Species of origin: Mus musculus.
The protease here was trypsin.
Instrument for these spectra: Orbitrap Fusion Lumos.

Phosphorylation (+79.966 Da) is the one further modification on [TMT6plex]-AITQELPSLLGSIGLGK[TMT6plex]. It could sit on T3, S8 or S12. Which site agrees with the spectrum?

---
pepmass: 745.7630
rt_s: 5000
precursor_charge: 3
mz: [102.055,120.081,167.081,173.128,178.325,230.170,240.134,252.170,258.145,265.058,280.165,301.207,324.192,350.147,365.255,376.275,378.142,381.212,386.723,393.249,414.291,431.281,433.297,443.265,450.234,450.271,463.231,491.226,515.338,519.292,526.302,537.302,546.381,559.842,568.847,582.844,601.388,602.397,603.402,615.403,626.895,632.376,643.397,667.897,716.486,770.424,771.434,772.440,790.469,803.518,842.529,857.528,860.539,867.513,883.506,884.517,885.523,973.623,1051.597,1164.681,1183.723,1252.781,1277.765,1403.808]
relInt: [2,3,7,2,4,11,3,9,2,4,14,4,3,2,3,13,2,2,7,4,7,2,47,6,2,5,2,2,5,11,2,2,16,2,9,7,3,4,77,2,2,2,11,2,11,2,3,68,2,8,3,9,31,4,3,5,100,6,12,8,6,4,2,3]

Site = S8; peptide = [TMT6plex]-AITQELPS[Phospho]LLGSIGLGK[TMT6plex]. Agreement with y6 at 803.518, y7 at 860.539 and y8 at 973.623 is found for S8 but not for S12. Supporting ion data: b4 at 643.397, b5 at 772.440 and b6 at 885.523. Fit: S8, not T3.

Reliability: 99%
Matched peaks: 102.055 = imm(E), 230.170 = whole tag, 240.134 = internal LGS-H2O, 258.145 = internal LGS, 265.058 = internal PS[Phospho], 301.207 = b1, 376.275 = y1, 378.142 = internal LPS[Phospho], 414.291 = b2, 433.297 = y2, 491.226 = internal LPS[Phospho]L, 515.338 = b3, 546.381 = y3, 603.402 = y4, 615.403 = a4, 626.895 = y11-H3PO4 2+, 643.397 = b4, 716.486 = y5, 772.440 = b5, 803.518 = y6, 842.529 = y7-H2O, 857.528 = a6, 860.539 = y7, 867.513 = b6-H2O, 885.523 = b6, 973.623 = y8, 1051.597 = b8-H3PO4, 1164.681 = b9-H3PO4, 1252.781 = y11-H3PO4, 1277.765 = b10-H3PO4